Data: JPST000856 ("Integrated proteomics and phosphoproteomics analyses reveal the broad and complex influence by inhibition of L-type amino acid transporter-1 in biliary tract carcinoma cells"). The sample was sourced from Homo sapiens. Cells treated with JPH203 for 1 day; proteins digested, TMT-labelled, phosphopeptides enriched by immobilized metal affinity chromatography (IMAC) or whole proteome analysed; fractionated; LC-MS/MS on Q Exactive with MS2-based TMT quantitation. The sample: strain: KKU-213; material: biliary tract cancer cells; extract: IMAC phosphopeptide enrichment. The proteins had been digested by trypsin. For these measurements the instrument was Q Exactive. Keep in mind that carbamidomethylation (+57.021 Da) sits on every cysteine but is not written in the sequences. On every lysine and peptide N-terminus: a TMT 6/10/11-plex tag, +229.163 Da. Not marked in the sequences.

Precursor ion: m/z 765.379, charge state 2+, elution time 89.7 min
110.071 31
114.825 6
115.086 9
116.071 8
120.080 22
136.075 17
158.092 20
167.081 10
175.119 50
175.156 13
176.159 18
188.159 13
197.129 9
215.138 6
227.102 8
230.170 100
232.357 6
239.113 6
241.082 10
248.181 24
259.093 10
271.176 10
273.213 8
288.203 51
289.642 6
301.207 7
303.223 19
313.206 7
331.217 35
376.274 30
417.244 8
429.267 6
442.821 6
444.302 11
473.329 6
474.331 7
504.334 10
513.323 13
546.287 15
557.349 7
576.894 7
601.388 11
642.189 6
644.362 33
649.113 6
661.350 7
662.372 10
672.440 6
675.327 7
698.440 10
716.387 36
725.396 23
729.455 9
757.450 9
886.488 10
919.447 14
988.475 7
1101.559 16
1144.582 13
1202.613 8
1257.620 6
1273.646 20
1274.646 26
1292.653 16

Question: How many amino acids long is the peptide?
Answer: The peptide has 10 residues.

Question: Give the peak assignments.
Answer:
- 175.119: y1 +R
- 288.203: y2 +I
- 417.244: y3 +E
- 546.287: y4 +E
- 675.327: y5 +E
- 919.447: y7 +MI
- 331.217: b1 +T
- 444.302: b2 +L
- 158.092: y1-NH3
- 271.176: y2-NH3
- 988.475: y8-H3PO4
- 1101.559: y9-H3PO4
- 513.323: b3-H3PO4
- 644.362: b4-H3PO4
- 757.450: b5-H3PO4
- 886.488: b6-H3PO4
- 1144.582: b8-H3PO4
- 303.223: a1
- 716.387: p-H3PO4++
- 230.170: cleaved tag

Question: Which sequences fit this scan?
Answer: {"TLS[+79.9663]MIEEEIR": "very high, 99%"}